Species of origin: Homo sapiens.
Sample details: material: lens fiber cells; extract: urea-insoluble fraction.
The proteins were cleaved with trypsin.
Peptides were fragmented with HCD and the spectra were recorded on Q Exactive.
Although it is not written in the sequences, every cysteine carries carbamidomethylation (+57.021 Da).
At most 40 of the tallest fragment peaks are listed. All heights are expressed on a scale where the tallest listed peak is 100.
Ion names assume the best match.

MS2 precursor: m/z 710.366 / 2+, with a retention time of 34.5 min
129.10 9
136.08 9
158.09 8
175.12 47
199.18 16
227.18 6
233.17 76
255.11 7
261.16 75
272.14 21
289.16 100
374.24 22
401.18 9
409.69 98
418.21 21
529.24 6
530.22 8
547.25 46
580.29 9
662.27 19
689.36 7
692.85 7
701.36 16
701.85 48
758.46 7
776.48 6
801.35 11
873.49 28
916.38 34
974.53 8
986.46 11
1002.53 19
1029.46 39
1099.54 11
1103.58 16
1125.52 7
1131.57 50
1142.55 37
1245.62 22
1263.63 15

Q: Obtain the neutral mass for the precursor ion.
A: Result 1418.717 Da; calc: (m/z − 1.00728) × 2.

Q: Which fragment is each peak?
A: {"y1-NH3": 158.09, "y1": 175.12, "internal LL-CO": 199.18, "internal LL": 227.18, "a2": 233.17, "b2": 261.16, "y2-NH3": 272.14, "y2": 289.16, "b3": 374.24, "y3-NH3": 401.18, "y6^2+": 409.69, "y3": 418.21, "y4-H2O": 529.24, "y4-NH3": 530.22, "y4": 547.25, "y9^2+": 580.29, "y5": 662.27, "precursor-H2O^2+": 701.36, "precursor-NH3^2+": 701.85, "b6": 758.46, "y6-NH3": 801.35, "y7-NH3": 916.38, "a8": 974.53, "b8": 1002.53, "y8-NH3": 1029.46, "a9": 1103.58, "b9": 1131.57, "y9-NH3": 1142.55, "b10": 1245.62}

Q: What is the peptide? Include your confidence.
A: FLLIN(deam)RN(deam)EENR, 0.99

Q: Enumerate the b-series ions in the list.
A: b2, b3, b6, b8, b9 and b10.